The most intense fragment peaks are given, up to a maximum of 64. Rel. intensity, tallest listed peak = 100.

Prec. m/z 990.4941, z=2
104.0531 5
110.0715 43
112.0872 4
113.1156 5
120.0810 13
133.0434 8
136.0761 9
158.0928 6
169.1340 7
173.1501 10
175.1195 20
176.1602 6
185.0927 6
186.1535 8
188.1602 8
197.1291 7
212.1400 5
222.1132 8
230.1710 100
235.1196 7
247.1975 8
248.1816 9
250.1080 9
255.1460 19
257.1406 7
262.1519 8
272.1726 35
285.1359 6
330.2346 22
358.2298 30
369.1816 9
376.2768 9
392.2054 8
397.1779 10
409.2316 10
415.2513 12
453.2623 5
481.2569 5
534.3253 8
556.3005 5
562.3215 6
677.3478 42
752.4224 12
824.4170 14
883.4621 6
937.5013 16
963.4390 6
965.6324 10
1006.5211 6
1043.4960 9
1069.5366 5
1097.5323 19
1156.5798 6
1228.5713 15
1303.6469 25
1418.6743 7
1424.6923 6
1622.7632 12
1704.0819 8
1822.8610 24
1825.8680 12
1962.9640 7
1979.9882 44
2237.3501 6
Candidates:
  (tmt)-QGFDFLC(cam)MPVFHPR, probability 0.99
PTMs: a TMT 6/10/11-plex tag on the N-terminus and carbamidomethylation on C7 | Molecular formula: C89[13C]4H135N22[15N]O21S2 | Mass error: -0.6 ppm | Share of listed intensity explained: 75% | From protein: Protein arginine N-methyltransferase 5 (PRMT5, O14744) | Location: 36-49 | Organism: Homo sapiens | Order not shown by the fragments: P9-V10
Identified fragments:
230.1710 cleaved tag
1979.9882 parent
110.0715 imm(H)
677.3478 b4
272.1726 y2
358.2298 b1
1303.6469 y10
330.2346 a1
175.1195 y1
1097.5323 b7
255.1460 y2-NH3
937.5013 b6
1228.5713 b8
824.4170 b5
120.0810 imm(F)
752.4224 y6
415.2513 b2
1622.7632 y13
409.2316 y3
1043.4960 y8
133.0434 imm(C(cam))
392.2054 y3-NH3
534.3253 a3
235.1196 int. HP
1418.6743 y11
169.1340 int. PV-CO
197.1291 int. PV
257.1406 int. FH-CO
562.3215 b3
285.1359 int. FH
1156.5798 y9
158.0928 y1-NH3
1424.6923 b10
883.4621 y7
481.2569 int. PVFH
556.3005 y4
1069.5366 a7
104.0531 imm(M)
112.0872 imm(R-NH3)

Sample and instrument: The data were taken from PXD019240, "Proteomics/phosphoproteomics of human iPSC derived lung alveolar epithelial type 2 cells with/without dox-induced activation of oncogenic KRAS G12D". Organism of origin: Homo sapiens. Sample conditions: strain: iPSC line with NKX2-1 GFP and SFTPC tdTomato reporters; material: iPSC-derived alveolar epithelial type 2 cells; genotype: doxycycline-inducible KRAS G12D in AAVS1; extract: whole proteome; tmt mix: doxycycline vs vehicle. Digestion was done with trypsin. Instrument for these spectra: Q Exactive HF-X. Fragments with a clear isotope pattern were recalculated as singly charged ions.